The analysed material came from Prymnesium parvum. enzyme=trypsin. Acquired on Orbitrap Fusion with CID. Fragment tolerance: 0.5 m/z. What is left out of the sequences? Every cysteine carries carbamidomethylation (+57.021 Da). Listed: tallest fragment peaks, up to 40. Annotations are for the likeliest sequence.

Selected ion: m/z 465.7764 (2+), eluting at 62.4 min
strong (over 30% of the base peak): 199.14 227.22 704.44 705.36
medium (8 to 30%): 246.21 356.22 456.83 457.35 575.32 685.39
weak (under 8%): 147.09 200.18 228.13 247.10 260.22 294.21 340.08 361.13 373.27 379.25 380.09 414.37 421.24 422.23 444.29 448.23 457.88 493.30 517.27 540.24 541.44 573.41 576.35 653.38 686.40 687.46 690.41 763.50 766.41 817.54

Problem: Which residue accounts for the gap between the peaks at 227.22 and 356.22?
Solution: The distance between the peaks is 129.00, which fits the residue mass of glutamate (E), 129.04.

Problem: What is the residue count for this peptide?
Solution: 8 residues long.

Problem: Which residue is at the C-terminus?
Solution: K, lysine.

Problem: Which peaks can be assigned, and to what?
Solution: 147.09 y1, 246.21 y2, 361.13 y3, 575.32 y5, 704.44 y6, 817.54 y7, 227.22 b2, 356.22 b3, 685.39 b6, 444.29 y4-18, 766.41 b7-18, 199.14 a2, 456.83 p-18^2+, 576.35 y5 isotope, 705.36 y6 isotope

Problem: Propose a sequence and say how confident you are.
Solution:
1. IIELTDVK (99%)

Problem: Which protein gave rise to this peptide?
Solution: isopentenyl-diphosphate Delta-isomerase (AB1Y20_009410, A0AB34K4N7), residues 762 to 769.

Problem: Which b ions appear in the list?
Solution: b2, b3 and b6.